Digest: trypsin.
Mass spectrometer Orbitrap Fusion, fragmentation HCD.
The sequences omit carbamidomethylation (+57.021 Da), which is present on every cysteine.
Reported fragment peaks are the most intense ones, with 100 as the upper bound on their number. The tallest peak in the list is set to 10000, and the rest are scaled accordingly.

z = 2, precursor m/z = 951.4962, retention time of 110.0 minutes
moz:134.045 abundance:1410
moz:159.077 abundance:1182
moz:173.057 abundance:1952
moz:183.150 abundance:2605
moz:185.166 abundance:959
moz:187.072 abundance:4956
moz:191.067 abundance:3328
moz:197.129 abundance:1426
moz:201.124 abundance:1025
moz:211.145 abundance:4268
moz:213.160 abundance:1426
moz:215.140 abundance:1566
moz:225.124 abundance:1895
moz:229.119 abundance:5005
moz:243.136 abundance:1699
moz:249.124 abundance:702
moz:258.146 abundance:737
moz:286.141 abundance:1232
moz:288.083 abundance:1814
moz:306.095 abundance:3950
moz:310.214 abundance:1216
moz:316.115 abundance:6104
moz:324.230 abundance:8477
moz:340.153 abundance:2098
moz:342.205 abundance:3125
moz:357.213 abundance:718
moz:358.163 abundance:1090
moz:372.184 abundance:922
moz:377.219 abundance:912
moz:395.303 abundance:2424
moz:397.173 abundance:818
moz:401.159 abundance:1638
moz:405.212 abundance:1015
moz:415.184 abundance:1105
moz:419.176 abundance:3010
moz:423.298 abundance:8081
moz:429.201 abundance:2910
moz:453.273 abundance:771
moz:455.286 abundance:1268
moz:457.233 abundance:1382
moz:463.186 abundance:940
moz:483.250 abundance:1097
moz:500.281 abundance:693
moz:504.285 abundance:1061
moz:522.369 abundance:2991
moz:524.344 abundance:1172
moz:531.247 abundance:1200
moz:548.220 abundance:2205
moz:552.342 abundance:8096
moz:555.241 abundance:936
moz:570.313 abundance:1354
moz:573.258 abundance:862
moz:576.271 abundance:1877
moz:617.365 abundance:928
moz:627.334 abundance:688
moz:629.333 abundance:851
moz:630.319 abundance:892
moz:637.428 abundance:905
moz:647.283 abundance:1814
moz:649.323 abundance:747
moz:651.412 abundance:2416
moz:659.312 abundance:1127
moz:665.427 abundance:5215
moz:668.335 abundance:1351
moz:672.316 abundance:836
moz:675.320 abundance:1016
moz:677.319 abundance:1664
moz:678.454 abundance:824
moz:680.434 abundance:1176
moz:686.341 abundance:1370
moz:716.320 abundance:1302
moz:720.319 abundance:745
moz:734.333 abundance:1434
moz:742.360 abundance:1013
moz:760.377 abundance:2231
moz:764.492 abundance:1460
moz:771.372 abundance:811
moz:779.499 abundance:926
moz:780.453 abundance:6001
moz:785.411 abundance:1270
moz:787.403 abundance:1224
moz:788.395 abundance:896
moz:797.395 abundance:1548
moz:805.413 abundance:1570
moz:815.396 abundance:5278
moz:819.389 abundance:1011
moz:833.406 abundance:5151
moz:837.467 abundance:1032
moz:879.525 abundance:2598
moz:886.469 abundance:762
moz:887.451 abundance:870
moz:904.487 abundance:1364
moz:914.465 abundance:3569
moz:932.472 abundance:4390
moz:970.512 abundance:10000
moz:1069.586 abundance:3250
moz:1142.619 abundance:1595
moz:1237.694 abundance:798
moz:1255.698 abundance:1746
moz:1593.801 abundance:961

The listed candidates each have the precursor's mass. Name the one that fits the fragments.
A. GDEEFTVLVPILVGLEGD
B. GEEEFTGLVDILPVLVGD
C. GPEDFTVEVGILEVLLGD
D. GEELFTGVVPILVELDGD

Candidate D: GEELFTGVVPILVELDGD.

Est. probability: 0.99
Fragment annotation: 134.045 y1; 159.077 a2; 173.057 y2-H2O; 187.072 b2; 191.067 y2; 258.146 internal TGV; 286.141 internal LDG; 288.083 y3-H2O; 306.095 y3; 310.214 internal VPI; 316.115 b3; 324.230 internal PIL; 340.153 internal ELD-H2O; 342.205 internal LVE; 357.213 internal TGVV; 358.163 internal ELD; 405.212 internal FTGV; 415.184 internal ELDG; 419.176 y4; 423.298 internal VPIL; 429.201 b4; 455.286 internal ILVE; 457.233 internal VELD; 548.220 y5; 552.342 internal PILVE; 576.271 b5; 647.283 y6; 649.323 a6; 659.312 b6-H2O; 665.427 internal PILVEL; 677.319 b6; 716.320 b7-H2O; 734.333 b7; 742.360 y7-H2O; 760.377 y7; 805.413 a8; 815.396 b8-H2O; 833.406 b8; 904.487 a9; 914.465 b9-H2O; 932.472 b9; 970.512 y9; 1069.586 y10; 1142.619 b11; 1237.694 b12-H2O; 1255.698 b12